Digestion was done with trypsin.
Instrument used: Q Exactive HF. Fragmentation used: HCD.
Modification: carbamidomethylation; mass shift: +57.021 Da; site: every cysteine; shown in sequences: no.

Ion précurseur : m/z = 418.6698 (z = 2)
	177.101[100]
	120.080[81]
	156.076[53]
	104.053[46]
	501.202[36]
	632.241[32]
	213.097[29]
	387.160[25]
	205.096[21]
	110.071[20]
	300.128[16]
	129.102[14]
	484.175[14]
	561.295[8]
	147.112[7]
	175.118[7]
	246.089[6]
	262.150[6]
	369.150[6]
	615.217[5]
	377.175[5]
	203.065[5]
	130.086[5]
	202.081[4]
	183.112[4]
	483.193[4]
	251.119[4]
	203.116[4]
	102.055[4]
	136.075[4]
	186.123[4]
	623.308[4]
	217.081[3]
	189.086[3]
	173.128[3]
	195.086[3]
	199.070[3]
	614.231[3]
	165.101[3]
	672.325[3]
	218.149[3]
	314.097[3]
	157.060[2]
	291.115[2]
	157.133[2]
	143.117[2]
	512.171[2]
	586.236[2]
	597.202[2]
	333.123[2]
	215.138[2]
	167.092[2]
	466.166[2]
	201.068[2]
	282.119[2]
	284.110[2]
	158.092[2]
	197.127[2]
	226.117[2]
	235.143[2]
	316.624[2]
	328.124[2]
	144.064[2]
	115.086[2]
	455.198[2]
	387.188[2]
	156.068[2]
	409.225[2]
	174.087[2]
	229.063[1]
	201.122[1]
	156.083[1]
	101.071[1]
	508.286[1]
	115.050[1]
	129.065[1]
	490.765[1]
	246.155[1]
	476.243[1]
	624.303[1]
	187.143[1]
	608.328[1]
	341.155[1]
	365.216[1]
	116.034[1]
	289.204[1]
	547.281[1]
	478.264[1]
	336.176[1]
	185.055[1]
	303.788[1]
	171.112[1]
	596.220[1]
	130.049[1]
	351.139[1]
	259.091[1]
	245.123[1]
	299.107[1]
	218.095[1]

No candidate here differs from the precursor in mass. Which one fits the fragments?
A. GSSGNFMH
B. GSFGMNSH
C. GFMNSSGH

C, GFMNSSGH. Count the b and y ions that match: 1 for A, 1 for B and 8 for C.

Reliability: 0.99
Explained peaks: 177.101: a(2); 120.080: imm. F; 156.076: y(1); 104.053: imm. M; 501.202: y(5); 632.241: y(6); 213.097: y(2); 387.160: y(4); 205.096: b(2); 110.071: imm. H; 300.128: y(3); 484.175: y(5)-NH3; 246.089: int. MN; 369.150: y(4)-H2O; 615.217: y(6)-NH3; 202.081: int. NS; 483.193: y(5)-H2O; 195.086: y(2)-H2O; 614.231: y(6)-H2O; 333.123: int. MNS; 282.119: y(3)-H2O; 316.624: y(6)++; 174.087: int. NS-CO; 218.095: int. MN-CO